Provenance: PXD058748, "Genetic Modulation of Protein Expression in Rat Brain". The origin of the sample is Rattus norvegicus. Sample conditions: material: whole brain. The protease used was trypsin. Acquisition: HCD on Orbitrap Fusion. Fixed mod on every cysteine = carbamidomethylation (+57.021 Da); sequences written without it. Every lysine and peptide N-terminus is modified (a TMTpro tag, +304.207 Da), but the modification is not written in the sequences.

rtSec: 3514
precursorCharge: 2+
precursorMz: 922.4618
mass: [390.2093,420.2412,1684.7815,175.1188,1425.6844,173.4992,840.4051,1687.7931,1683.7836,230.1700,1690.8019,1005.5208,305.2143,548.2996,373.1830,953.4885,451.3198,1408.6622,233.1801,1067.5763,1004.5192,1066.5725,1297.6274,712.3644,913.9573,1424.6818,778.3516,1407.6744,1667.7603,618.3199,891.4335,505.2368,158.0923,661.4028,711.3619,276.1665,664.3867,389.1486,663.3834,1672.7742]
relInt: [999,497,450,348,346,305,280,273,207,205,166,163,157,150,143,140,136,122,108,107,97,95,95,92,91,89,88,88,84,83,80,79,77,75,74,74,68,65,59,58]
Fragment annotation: y1-NH3 (158.09) | y1 (175.12) | y2 (276.17) | tag ion (305.21) | y3-NH3 (373.18) | int(CLD) (389.15) | y3 (390.21) | b1 (420.24) | y4 (505.24) | b2 (548.30) | y5 (618.32) | b3 (711.36) | y6 (778.35) | b4 (840.41) | y7 (891.43) | b5 (953.49) | y8 (1004.52) | b6 (1066.57) | b6 iso1 (1067.58) | y11 (1424.68)
Sequence: DQYELLCLDNTR
Est. probability: 99%
Modifications: only the fixed ones
Formula: C72[13C]7H127N19[15N]2O27S
Precursor error: -0.9 ppm
Share of listed intensity explained: 54%
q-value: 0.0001
Order not fixed by the main ion series: none